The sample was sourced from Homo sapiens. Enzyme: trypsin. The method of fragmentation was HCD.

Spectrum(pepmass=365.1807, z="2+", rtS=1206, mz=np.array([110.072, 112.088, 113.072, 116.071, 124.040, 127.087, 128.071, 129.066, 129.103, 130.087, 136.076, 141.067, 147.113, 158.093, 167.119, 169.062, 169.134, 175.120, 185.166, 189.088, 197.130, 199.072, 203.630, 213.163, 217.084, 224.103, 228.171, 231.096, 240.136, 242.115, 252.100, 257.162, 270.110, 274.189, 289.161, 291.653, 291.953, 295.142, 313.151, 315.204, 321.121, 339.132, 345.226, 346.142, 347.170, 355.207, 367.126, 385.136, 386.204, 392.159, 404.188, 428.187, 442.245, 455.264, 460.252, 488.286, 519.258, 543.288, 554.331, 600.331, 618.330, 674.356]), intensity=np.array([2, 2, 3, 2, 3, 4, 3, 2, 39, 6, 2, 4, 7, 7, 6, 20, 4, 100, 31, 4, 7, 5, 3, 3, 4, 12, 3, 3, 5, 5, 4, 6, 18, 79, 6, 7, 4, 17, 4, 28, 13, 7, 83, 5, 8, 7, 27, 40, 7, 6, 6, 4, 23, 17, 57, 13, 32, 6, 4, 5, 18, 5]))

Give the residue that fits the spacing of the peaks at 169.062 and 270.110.
That is a gap of 101.048, so it matches threonine (T) (residue mass 101.048).

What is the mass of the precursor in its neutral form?
Evaluating 2 × (m/z − 1.00728) gives 728.347 Da.

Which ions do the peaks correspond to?
- 112.088: R-17 immonium
- 141.067: a2
- 158.093: y1-17
- 169.062: b2
- 175.120: y1
- 189.088: internal TD-28
- 199.072: internal TD-18
- 217.084: internal TD
- 242.115: a3
- 252.100: b3-18
- 257.162: y2-17
- 270.110: b3
- 274.189: y2
- 345.226: y3
- 367.126: b4-18
- 385.136: b4
- 442.245: y4-18
- 460.252: y4
- 543.288: y5-18
- 618.330: y6

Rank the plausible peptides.
[-17.0265]-QGTDAVR, 99%

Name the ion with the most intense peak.
The ion observed at m/z 175.120 is y1. It represents the last residue (R), charge 1+.

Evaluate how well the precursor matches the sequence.
Referenced to the computed m/z of 365.1799, the error is +2.1 ppm.